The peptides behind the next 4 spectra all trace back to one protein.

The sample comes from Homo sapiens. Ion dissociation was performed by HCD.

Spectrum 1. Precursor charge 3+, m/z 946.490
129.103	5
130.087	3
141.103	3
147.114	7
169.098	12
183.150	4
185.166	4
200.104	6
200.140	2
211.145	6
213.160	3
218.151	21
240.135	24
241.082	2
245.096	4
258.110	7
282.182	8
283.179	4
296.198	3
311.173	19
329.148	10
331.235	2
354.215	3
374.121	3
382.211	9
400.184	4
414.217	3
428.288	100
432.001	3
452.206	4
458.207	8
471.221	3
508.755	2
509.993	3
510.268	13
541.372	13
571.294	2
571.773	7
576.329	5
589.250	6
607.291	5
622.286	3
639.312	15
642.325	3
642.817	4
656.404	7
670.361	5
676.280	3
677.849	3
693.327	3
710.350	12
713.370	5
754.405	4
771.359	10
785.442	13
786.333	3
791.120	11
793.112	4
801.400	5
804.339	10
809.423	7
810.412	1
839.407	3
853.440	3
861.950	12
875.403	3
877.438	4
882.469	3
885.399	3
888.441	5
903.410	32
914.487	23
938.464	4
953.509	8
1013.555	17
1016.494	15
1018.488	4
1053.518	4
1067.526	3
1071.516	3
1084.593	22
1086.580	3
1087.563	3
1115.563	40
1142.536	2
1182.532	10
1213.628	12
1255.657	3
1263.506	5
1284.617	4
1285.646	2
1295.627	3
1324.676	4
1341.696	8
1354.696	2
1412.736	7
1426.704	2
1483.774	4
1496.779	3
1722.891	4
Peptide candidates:
  LVPM(+15.99)GGVMSGAVPAAAAQEAVEEDIPIAK	99%
Marked peaks:
y1-H2O	129.103
y1-NH3	130.087
int(PA-CO)	141.103
y1	147.114
int(PA)	169.098
int(IP-CO)	183.150
a2	185.166
int(AQ)	200.104
y2-H2O	200.140
int(IP)	211.145
b2	213.160
y2	218.151
int(PAA)	240.135
int(PM(+15.99))	245.096
int(QE)	258.110
int(PIA)	282.182
int(PAAA)	311.173
int(AQE)	329.148
y3	331.235
int(EED)	374.121
int(PAAAA)	382.211
int(AAQE)	400.184
y4	428.288
int(PM(+15.99)GGV)	458.207
int(PAAAAQ)	510.268
y5	541.372
b6	571.294
int(PM(+15.99)GGVM)	589.250
y6	656.404
b7	670.361
y7	785.442
b8	801.400
y17-NH3 2+	853.440
y17 2+	861.950
b9	888.441
y8	914.487
y9	1013.555
b11	1016.494
y10	1084.593
a12	1087.563
b12	1115.563
y11	1213.628
y12-NH3	1324.676
y12	1341.696
b15	1354.696
y13	1412.736
y14	1483.774
b17	1496.779
y17	1722.891

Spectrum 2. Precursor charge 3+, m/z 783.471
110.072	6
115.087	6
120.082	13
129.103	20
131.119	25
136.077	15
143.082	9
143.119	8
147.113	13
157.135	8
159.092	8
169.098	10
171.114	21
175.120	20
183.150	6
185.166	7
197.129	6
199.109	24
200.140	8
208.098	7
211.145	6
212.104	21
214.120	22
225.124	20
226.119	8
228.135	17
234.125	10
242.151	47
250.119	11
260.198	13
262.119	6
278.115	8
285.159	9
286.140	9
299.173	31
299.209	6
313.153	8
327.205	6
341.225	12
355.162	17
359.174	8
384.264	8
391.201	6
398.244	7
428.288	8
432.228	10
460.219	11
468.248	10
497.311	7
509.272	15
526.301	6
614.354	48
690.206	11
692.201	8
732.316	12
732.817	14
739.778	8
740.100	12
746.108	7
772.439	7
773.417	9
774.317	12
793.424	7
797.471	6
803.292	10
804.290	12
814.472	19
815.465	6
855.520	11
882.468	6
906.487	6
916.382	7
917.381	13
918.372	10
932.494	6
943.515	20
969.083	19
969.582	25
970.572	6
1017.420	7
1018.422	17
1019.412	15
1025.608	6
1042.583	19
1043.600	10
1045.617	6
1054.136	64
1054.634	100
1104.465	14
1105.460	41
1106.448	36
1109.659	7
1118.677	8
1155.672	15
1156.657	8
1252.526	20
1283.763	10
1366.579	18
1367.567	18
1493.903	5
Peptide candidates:
  IQGINLVQAKKLVESLPQEIK	99%
Marked peaks:
y1-H2O	129.103
y1	147.113
b2-NH3	225.124
b2	242.151
y2	260.198
int(GIN)	285.159
b3	299.173
int(NLV)	327.205
int(PQE)	355.162
int(GINL)	398.244
int(LPQE)	468.248
b5-NH3	509.272
b5	526.301
y5	614.354
y14-NH3 2+	797.471
y7	814.472
y15 2+	855.520
y8	943.515
y17 2+	969.083
y17 2+ isotope	969.582
y9	1042.583
y19-NH3 2+	1045.617
y19 2+	1054.136
y19 2+ isotope	1054.634
y20-NH3 2+	1109.659
y10	1155.672
y11	1283.763

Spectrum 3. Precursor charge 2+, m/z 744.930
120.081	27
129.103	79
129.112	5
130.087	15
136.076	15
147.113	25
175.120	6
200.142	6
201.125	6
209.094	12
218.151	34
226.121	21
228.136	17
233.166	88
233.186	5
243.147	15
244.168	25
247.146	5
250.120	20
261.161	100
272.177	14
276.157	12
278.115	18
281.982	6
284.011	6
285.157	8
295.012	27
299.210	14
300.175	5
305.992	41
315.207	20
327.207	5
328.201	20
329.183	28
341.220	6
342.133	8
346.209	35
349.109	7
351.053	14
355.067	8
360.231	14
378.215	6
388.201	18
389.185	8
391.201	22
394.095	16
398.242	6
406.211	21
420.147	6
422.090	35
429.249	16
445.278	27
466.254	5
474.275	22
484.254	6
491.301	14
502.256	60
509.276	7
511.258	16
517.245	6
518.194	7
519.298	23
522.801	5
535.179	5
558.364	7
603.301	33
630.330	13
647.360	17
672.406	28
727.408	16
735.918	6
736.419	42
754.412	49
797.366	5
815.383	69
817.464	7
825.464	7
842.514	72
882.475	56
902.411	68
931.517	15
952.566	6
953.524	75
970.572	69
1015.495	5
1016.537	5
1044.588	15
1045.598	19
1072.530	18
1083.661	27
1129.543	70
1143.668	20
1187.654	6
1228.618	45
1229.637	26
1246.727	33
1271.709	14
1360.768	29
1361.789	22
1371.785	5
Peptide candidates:
  KNYIQGINLVQAK	99%
Marked peaks:
y1-H2O	129.103
y1-NH3	130.087
Y immonium	136.076
y1	147.113
y2-H2O	200.142
y2-NH3	201.125
y2	218.151
b2-NH3	226.121
b2	243.147
int(GIN)	285.157
int(NLV)	327.207
y3-H2O	328.201
y3-NH3	329.183
int(INL)	341.220
y3	346.209
a3	378.215
b3-H2O	388.201
b3-NH3	389.185
int(NYI)	391.201
int(GINL)	398.242
b3	406.211
y4	445.278
b8 2+	466.254
a4	491.301
b4	519.298
b9 2+	522.801
y5	558.364
b5-NH3	630.330
b5	647.360
y6	672.406
p-H2O 2+	735.918
p-NH3 2+	736.419
b7	817.464
y8	842.514
b8	931.517
y9	970.572
b9	1044.588
b9 isotope	1045.598
y10	1083.661
b10	1143.668
y11	1246.727
b11	1271.709
y12	1360.768

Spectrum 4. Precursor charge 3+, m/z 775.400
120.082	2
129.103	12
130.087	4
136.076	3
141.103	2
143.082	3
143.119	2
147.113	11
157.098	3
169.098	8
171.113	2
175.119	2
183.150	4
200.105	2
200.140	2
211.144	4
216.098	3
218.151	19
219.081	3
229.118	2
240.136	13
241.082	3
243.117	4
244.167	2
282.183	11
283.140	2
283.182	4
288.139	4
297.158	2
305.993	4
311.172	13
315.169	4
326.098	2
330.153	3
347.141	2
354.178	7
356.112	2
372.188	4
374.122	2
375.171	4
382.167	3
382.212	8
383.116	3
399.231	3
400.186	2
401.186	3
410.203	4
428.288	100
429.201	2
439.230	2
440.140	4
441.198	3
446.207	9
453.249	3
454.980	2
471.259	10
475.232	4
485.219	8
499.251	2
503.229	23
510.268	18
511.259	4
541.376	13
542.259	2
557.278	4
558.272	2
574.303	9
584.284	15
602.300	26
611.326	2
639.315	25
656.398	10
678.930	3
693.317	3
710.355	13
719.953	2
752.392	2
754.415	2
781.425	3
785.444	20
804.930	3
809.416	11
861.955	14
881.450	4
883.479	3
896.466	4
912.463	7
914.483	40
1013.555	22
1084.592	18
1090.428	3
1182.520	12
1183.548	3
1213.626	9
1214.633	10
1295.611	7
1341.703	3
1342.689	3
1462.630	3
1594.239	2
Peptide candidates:
  GVMSGAVPAAAAQEAVEEDIPIAK	99%
Marked peaks:
a2	129.103
y1-NH3	130.087
int(PA-CO)	141.103
int(AA)	143.082
int(AV-CO)	143.119
y1	147.113
b2	157.098
int(PA)	169.098
int(AV)	171.113
int(IP-CO)	183.150
int(AQ)	200.105
y2-H2O	200.140
int(IP)	211.144
int(SGA)	216.098
y2	218.151
int(MS)	219.081
int(VE)	229.118
int(PAA)	240.136
int(PIA)	282.183
b3	288.139
int(PAAA)	311.172
int(SGAV)	315.169
int(MSGA)	347.141
int(EED-H2O)	356.112
int(EED)	374.122
b4	375.171
int(PAAAA)	382.212
int(AAQE)	400.186
y4	428.288
int(EAVE)	429.201
a6	475.232
b6-H2O	485.219
b6	503.229
int(PAAAAQ)	510.268
y5	541.376
a7	574.303
b7-H2O	584.284
b7	602.300
y6	656.398
y7	785.444
y17 2+	861.955
y8-H2O	896.466
b11	912.463
y8	914.483
y9	1013.555
y10	1084.592
y11	1213.626
y11 isotope	1214.633
y12	1341.703

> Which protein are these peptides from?
Large ribosomal subunit protein bL12m (MRPL12, P52815).

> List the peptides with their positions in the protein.
LVPMGGVMSGAVPAAAAQEAVEEDIPIAK (97-125), GVMSGAVPAAAAQEAVEEDIPIAK (102-125), KNYIQGINLVQAK (150-162), IQGINLVQAKKLVESLPQEIK (153-173).

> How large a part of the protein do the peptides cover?
Sequence coverage is 27% (53 of 198 residues).